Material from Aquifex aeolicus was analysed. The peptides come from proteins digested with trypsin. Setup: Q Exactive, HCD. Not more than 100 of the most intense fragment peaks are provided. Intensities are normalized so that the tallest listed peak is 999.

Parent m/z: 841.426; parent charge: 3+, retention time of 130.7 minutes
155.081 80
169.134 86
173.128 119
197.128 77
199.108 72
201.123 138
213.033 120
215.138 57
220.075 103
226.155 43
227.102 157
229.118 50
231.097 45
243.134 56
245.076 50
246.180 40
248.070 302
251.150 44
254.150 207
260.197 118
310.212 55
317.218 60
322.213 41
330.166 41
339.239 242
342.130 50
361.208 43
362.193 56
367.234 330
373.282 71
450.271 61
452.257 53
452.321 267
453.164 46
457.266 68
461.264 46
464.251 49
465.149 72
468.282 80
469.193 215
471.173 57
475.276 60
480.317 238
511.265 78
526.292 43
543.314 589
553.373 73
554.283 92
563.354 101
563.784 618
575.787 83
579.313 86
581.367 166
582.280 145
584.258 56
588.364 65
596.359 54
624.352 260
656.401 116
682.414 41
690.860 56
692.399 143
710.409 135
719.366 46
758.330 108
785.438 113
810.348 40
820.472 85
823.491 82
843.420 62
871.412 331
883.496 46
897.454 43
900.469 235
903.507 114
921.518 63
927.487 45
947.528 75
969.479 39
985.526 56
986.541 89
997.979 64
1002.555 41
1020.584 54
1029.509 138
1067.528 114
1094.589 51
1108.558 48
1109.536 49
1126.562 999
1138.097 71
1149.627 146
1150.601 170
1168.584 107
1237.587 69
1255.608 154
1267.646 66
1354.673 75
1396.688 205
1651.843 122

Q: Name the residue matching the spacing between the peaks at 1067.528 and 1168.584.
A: The residue matching the gap of 101.056 is threonine (T), residue mass 101.048.

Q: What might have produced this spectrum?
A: {"SC(+57.02)PLYHLPVTVEPEDELPEGLK": "90%"}

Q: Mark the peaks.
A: 169.13 int. PV-CO, 173.13 int. VT-CO, 197.13 int. PV, 199.11 int. EP-CO, 201.12 int. VT, 215.14 int. EL-CO, 220.08 a2, 227.10 int. EP, 229.12 int. VE, 243.13 int. EL, 245.08 int. ED, 248.07 b2, 251.15 int. HL, 260.20 y2, 310.21 int. LPV, 317.22 y3, 330.17 int. TVE, 342.13 int. PED, 471.17 int. EPED, 511.27 int. PLYH, 526.29 y5-NH3, 543.31 y5, 563.78 y10 2+, 575.79 b10-H2O 2+, 584.26 int. PEDEL, 624.35 int. PLYHL, 656.40 y6, 758.33 b6, 785.44 y7, 843.42 a7, 871.41 b7, 900.47 y8, 1029.51 y9, 1067.53 b9, 1108.56 y10-H2O, 1109.54 y10-NH3, 1126.56 y10, 1138.10 y20 2+, 1168.58 b10, 1237.59 y11-H2O, 1255.61 y11, 1267.65 b11, 1354.67 y12, 1396.69 b12, 1651.84 y15

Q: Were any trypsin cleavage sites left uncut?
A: No missed sites.

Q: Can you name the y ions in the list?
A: y2, y3, y5, y6, y7, y8, y9, y10, y11, y12, y15 and y20.

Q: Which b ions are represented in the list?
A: b2, b6, b7, b9, b10, b11 and b12.